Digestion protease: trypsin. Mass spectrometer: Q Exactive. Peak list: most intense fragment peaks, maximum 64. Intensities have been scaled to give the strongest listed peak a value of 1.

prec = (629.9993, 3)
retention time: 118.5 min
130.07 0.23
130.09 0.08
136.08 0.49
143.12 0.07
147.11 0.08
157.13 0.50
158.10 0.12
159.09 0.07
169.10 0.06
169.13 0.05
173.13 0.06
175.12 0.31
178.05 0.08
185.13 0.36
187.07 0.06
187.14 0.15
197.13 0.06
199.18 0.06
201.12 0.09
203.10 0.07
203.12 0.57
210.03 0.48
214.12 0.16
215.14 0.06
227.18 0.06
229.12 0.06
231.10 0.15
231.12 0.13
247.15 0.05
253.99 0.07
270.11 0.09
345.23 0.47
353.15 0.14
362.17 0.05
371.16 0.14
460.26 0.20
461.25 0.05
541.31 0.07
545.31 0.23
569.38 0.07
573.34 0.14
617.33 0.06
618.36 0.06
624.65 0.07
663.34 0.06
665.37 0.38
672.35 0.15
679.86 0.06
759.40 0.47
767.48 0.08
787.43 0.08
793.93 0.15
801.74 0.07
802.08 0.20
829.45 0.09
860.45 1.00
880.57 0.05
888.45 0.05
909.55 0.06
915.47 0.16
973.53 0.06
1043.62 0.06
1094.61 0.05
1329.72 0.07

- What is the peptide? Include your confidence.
  AIVNFPGDTITEGLDGLR
Probability correct: 0.99

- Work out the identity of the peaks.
  m/z 175.12: y1
m/z 345.23: y3
m/z 460.26: y4
m/z 573.34: y5
m/z 759.40: y7
m/z 860.45: y8
m/z 973.53: y9
m/z 672.35: y13^2+
m/z 185.13: b2
m/z 545.31: b5
m/z 915.47: b9
m/z 663.34: y13-18^2+
m/z 157.13: a2
m/z 187.07: internal-EG
m/z 187.14: internal-TI-28
m/z 197.13: internal-TI-18
m/z 201.12: internal-LD-28
m/z 203.10: internal-TE-28
m/z 214.12: internal-VN
m/z 215.14: internal-TI
m/z 229.12: internal-LD
m/z 231.10: internal-TE
m/z 270.11: internal-PGD
m/z 371.16: internal-PGDT